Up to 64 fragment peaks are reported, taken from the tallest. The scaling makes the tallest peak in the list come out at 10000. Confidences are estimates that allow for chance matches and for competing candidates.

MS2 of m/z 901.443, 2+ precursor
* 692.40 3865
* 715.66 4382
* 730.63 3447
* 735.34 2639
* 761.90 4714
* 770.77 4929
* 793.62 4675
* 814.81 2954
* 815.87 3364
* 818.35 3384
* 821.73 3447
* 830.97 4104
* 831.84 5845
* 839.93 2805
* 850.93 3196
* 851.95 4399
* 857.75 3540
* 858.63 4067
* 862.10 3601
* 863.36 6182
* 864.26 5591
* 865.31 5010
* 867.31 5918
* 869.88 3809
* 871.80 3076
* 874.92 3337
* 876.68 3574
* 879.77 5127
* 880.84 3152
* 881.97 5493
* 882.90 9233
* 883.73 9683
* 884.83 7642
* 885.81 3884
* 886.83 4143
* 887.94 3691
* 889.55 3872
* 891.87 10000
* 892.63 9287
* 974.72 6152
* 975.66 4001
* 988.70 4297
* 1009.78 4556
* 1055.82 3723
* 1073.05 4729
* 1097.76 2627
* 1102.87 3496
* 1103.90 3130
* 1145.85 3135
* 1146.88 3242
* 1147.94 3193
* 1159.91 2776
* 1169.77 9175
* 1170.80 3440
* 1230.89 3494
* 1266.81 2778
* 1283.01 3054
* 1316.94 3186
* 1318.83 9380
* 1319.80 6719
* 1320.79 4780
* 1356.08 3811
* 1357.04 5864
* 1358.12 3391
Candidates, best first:
#1 VYQELNYVQEGFNAK (confidence 90%)
PTMs: none
Chemical formula: C82H120N20O26
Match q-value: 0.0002
Neutral mass: 1800.871 Da
Order not shown by the fragments: V1-Y2, Q3-E4, Y7-V8, Q9-E10, G11-K15
Assignments: y13++ = 770.77, y7+ = 793.62, b8+ = 1009.78, y9+ = 1055.82, y10+ = 1169.77, y10+ iso1 = 1170.80, b10+ = 1266.81, y11+ = 1283.01

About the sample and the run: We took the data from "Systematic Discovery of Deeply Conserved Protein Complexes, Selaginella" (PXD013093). Source species: Selaginella moellendorffii. Conditions of this sample: run type: fraction series; material: green tissue; extract: native protein extract, size exclusion chromatography; fraction: SEC fraction 04. Peptides were produced with trypsin as the protease. Acquisition instrument: Orbitrap Fusion Lumos. Low-resolution MS/MS; allow 0.5 m/z on fragment masses.